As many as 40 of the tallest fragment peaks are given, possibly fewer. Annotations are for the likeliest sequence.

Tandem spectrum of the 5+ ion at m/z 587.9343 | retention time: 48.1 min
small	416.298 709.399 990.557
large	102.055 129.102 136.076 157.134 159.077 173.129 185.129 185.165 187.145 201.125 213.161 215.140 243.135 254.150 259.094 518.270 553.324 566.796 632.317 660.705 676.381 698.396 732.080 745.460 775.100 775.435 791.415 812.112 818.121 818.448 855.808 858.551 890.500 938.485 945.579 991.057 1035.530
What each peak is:
- 102.055: E immonium
- 157.134: internal LA-CO
- 159.077: internal AS
- 173.129: internal SI-CO
- 185.129: internal LA
- 185.165: a2
- 187.145: internal TL-CO
- 201.125: internal SI
- 213.161: b2
- 215.140: internal TL
- 243.135: internal IE
- 259.094: internal EE
- 416.298: y3
- 518.270: y8^2+
- 660.705: y16^3+
- 676.381: y5
- 698.396: y17^3+
- 732.080: y18^3+
- 775.100: y19^3+
- 775.435: y19^3+ isotope
- 791.415: y6
- 818.121: y20^3+
- 855.808: y21^3+
- 890.500: y14^2+
- 938.485: y7
- 990.557: y16^2+
- 991.057: b18-NH3^2+
- 1035.530: y8
Possible peptides:
  VLASIEETLSIKIKDFLPFDMEKLR (confidence 0.99)
PTMs: none | Molecular formula: C135H223N31O39S | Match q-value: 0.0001 | Order taken from the database: V1-L2, A3-S4, S10-I11, K12-L17, M21-E22, K23-R25

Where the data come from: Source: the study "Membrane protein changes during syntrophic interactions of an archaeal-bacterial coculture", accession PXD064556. The study covers Nitratidesulfovibrio vulgaris str. Hildenborough and Methanococcus maripaludis S2. Experimental condition: treatment: monoculture; material: whole cells; medium: CCMA medium, anaerobic, 37 °C; time: stationary phase. Enzymatic digestion was performed using trypsin. The fragmentation method was HCD, and the measurements were made on Orbitrap Exploris 480.